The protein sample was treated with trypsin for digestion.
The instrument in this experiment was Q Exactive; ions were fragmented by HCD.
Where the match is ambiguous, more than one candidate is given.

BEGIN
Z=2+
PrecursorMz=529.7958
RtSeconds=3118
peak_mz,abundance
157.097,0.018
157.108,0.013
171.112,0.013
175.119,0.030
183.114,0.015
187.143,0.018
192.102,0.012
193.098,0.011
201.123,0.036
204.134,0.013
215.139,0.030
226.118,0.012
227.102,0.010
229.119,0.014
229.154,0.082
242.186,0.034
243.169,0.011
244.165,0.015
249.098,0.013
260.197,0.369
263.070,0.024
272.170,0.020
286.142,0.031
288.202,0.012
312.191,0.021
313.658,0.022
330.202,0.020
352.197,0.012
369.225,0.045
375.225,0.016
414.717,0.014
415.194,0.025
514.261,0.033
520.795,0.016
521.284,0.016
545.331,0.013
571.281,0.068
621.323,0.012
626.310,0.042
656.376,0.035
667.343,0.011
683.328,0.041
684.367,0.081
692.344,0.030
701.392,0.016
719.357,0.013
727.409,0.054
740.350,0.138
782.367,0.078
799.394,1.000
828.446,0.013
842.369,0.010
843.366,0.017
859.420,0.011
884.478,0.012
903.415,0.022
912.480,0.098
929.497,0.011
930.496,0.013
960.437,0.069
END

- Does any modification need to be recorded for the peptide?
  No reportable modification.

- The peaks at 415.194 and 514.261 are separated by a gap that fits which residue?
  gap=99.067; residue=valine (V); residue mass=99.068

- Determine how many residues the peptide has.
  Residue count: 9.

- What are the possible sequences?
  REEVGLDIK
Probability correct: 0.99

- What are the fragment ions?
  157.097 [internal VG], 171.112 [internal GL], 201.123 [internal EV-CO], 229.119 [internal EV], 242.186 [y2-H2O+], 243.169 [y2-NH3+], 260.197 [y2+], 286.142 [b5++], 375.225 [y3+], 415.194 [b3+], 514.261 [b4+], 520.795 [precursor-H2O++], 521.284 [precursor-NH3++], 545.331 [y5+], 571.281 [b5+], 656.376 [a6+], 667.343 [b6-NH3+], 684.367 [b6+], 782.367 [b7-NH3+], 799.394 [b7+], 884.478 [y8-H2O+], 912.480 [b8+]